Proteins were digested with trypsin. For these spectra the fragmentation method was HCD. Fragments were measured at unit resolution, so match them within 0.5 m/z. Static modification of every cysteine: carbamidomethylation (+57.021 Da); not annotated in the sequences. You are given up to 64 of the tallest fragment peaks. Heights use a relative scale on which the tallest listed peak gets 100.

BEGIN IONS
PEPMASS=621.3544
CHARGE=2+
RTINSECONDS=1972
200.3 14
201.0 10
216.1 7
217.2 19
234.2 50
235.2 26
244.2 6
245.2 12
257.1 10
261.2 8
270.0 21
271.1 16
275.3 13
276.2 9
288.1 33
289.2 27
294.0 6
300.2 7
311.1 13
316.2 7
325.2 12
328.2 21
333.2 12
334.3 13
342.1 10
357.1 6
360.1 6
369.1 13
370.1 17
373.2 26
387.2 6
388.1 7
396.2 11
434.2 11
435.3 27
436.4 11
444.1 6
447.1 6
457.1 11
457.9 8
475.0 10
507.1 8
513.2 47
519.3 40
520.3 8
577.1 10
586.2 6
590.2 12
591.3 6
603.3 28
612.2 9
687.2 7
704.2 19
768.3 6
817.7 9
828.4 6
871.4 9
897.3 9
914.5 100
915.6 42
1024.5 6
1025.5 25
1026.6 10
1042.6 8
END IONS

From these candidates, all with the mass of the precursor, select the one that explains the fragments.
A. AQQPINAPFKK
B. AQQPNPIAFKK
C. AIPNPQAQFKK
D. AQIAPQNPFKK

Pick A, AQQPINAPFKK.

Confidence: secure
Assignments: b2 = 200.3, y2-H2O = 257.1, y2 = 275.3, a3 = 300.2, b3-NH3 = 311.1, b3 = 328.2, y4 = 519.3, y10++ = 586.2, y5 = 590.2, y5 M+1 = 591.3, precursor-H2O++ = 612.2, y6 = 704.2, y7 = 817.7, y8 = 914.5, y8 M+1 = 915.6, y9 = 1042.6